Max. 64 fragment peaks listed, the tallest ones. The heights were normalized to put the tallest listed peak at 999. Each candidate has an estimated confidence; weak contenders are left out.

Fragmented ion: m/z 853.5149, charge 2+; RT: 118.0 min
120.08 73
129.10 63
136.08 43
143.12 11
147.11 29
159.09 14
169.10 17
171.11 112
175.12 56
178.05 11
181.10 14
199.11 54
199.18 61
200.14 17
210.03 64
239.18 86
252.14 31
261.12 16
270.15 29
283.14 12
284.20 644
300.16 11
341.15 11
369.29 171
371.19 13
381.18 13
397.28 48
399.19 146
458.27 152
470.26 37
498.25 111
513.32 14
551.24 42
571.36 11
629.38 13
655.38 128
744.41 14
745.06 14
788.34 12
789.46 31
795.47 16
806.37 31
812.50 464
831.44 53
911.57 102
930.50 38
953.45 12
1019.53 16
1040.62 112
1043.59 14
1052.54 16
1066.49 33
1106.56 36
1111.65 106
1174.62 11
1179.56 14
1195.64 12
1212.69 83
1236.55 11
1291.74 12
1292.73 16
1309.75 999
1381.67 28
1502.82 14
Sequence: LGLIPTAEVPLTNLVR (confidence 0.99)
Molecular formula: C78H136N20O22
Precursor error: +0.8 ppm
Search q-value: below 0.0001
Residues the ladder does not order: L1-G2, P10-V15
Fragment annotation: 143.12 [a2], 171.11 [b2], 175.12 [y1], 181.10 [int PT-H2O], 199.11 [int PT], 252.14 [int PTA-H2O], 270.15 [int PTA], 284.20 [b3], 300.16 [int AEV], 369.29 [a4], 397.28 [b4], 399.19 [int PTAE], 498.25 [int PTAEV], 655.38 [y12^2], 812.50 [y7], 911.57 [y8], 1040.62 [y9], 1111.65 [y10], 1212.69 [y11], 1291.74 [y12-H2O], 1292.73 [y12-NH3], 1309.75 [y12]

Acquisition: Protease used: trypsin. The data come from Q Exactive.